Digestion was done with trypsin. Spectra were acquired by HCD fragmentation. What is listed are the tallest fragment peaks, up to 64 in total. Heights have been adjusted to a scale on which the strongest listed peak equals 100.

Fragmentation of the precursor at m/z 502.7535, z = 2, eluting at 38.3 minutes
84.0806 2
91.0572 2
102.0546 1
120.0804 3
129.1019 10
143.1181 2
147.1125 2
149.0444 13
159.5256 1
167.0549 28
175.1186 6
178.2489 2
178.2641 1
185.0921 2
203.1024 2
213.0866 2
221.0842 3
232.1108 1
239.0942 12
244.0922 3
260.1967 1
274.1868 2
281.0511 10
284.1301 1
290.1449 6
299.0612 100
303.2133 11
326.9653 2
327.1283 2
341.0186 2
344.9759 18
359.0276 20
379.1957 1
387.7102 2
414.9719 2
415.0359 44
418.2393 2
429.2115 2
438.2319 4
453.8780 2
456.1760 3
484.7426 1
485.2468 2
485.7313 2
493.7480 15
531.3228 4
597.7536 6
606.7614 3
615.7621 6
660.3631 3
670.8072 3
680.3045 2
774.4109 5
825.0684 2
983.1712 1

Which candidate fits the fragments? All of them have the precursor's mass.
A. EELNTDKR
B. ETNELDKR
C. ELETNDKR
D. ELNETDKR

It is B, ETNELDKR. How many b and y ions match? 4 for A, 8 for B, 4 for C and 4 for D.

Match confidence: 0.99
Annotation:
ion	m/z
imm. K-NH3	84.08
a1	102.05
y1	175.12
a2	203.10
b2-H2O	213.09
y2	303.21
b3-H2O	327.13
y6-NH3 2+	379.20
y6 2+	387.71
y3	418.24
y7 2+	438.23
b4-H2O	456.18
precursor-H2O 2+	493.75
y4	531.32
y5	660.36
y6	774.41